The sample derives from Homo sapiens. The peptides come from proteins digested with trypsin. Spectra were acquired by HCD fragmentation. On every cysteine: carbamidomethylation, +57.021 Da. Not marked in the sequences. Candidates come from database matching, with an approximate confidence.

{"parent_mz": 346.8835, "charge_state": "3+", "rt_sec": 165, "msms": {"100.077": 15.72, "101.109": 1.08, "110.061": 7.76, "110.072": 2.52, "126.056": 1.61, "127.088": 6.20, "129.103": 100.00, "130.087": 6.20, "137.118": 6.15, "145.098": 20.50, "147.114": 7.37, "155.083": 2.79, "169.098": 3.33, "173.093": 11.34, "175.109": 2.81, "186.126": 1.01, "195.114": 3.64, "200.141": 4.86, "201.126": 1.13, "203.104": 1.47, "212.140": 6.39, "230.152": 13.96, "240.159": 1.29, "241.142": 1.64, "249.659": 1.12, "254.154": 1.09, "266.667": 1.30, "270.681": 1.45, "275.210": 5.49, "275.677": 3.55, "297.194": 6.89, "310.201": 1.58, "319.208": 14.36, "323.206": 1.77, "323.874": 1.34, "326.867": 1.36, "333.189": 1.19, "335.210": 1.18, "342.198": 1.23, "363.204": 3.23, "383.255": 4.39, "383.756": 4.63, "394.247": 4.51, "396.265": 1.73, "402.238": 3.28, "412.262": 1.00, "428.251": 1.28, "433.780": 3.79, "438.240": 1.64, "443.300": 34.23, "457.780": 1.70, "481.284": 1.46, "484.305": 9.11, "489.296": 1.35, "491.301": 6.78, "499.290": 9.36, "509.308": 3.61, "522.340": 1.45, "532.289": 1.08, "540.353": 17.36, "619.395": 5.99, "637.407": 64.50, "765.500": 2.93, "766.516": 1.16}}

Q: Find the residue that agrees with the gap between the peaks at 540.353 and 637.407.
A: Spacing 97.054 -> proline (P), residue mass 97.053.

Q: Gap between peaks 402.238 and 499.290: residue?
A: Here the gap is 97.052, a match for proline (P) with its residue mass of 97.053.

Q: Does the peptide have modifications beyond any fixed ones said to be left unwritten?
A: No, none to report.

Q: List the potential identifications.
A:
1) ATTKPPPAKK (firm)

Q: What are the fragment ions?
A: {"y1": 147.114, "y2": 275.210, "y4": 443.300, "y5": 540.353, "y5^2+": 270.681, "y6": 637.407, "y6^2+": 319.208, "y7": 765.500, "y7^2+": 383.255, "y8^2+": 433.780, "y9^2+": 484.305, "y9^3+": 323.206, "b2": 173.093, "b4": 402.238, "b5": 499.290, "y1-H2O": 129.103, "y1-NH3": 130.087, "b2-H2O": 155.083, "b5-H2O": 481.284, "b5-H2O^2+": 241.142, "a2": 145.098, "internal-PA": 169.098, "internal-TT-CO": 175.109, "internal-PP": 195.114, "internal-AK": 200.141, "internal-TT": 203.104, "internal-TK-H2O": 212.140, "internal-TK": 230.152, "internal-PAK": 297.194, "internal-PPPA": 363.204, "internal-PPAK": 394.247, "internal-TTKP": 428.251, "internal-PPPAK": 491.301, "imm(K)": 101.109}